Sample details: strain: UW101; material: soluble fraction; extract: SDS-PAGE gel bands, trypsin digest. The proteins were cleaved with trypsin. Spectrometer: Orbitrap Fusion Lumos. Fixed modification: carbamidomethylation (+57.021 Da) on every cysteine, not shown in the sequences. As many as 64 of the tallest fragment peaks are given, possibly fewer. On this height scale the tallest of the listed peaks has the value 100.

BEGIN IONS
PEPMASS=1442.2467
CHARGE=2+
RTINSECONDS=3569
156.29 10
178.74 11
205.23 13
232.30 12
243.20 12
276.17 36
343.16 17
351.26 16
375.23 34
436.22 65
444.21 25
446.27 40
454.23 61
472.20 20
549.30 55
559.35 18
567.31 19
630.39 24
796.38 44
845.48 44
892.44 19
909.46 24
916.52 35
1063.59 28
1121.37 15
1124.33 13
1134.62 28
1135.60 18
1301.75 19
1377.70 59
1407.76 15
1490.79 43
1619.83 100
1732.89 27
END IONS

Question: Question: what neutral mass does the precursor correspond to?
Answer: From (m/z − 1.00728) × 2 we get 2882.479 Da.

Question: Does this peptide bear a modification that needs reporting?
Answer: Yes. To report: cyclisation to pyroglutamate on the N-terminus.

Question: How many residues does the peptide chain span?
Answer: It contains 27 residues.

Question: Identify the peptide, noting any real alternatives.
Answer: [Gln->pyro-Glu]-QAGLTLNDIELIELNEAFASQALAVTR - secure

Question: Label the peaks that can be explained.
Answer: {"276.17": "y2", "343.16": "LND internal", "375.23": "y3", "436.22": "b5-H2O", "444.21": "TLND internal", "446.27": "y4", "454.23": "b5", "472.20": "NDIE internal", "549.30": "b6-H2O", "559.35": "y5", "567.31": "b6", "630.39": "y6", "796.38": "b8", "845.48": "y8", "892.44": "b9-NH3", "909.46": "b9", "916.52": "y9", "1063.59": "y10", "1134.62": "y11", "1377.70": "y13", "1490.79": "y14", "1619.83": "y15"}

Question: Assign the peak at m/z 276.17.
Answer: You are looking at y2 at m/z 276.17, which corresponds to the last 2 residues (TR), charge 1+.

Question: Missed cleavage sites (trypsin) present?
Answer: No site was missed.

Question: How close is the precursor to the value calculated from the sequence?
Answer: Error -8.2 ppm vs. calculated m/z 1442.2586.